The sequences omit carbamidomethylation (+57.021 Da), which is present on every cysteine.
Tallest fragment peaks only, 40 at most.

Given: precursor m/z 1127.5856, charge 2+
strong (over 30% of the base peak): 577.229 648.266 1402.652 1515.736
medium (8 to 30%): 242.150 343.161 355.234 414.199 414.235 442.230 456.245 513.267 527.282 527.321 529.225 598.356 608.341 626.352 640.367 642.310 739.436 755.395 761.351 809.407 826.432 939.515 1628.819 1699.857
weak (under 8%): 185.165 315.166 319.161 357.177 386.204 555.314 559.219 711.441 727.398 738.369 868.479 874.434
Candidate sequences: not identified
Precursor neutral mass: 2253.157 Da

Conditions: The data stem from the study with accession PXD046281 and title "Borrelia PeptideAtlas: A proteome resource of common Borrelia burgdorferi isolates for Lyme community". The sample was taken from Borreliella burgdorferi. Conditions of this sample: run type: fraction series; strain: B31-5A4; extract: total proteome, high pH reversed-phase fractionation; fraction: fraction 1.